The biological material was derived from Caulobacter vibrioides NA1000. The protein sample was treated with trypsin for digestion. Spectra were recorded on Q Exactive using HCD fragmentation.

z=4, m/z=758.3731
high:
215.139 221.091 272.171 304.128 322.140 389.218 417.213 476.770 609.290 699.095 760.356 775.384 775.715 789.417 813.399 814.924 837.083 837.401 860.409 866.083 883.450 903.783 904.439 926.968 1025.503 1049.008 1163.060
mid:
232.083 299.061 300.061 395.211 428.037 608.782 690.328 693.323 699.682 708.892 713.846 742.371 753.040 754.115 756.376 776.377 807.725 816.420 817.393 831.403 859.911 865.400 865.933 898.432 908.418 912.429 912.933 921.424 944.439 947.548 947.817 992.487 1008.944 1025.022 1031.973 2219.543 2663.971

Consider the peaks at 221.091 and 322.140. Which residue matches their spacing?
Between the peaks lies a gap of 101.049, matching threonine (T), for which the residue mass is 101.048.

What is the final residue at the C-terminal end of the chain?
Arginine, i.e. R.

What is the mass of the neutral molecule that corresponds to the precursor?
M = (m/z − 1.00728) × 4 = 3029.463 Da.

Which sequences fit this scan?
GYTLSANGGLDESHPDIVHDLANPREPR, probability 99%

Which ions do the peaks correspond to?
{"272.171": "y2", "814.924": "y14 2+", "866.083": "y24 3+", "775.715": "y21 3+ M+1", "322.140": "b3", "304.128": "b3-H2O", "813.399": "y22 3+", "221.091": "b2", "1049.008": "y18 2+", "476.770": "y8 2+", "837.083": "y23 3+", "775.384": "y21 3+", "883.450": "y15 2+", "903.783": "y25 3+", "926.968": "y16 2+", "417.213": "b4-H2O", "215.139": "internal-TL", "756.376": "y20 3+", "708.892": "y12 2+", "699.682": "y18 3+", "754.115": "precursor-NH3 4+"}

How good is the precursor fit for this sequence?
m/z calculated: 758.3721. Resulting error: +1.4 ppm.

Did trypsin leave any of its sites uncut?
missed=1; after R25.

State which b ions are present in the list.
b2 and b3.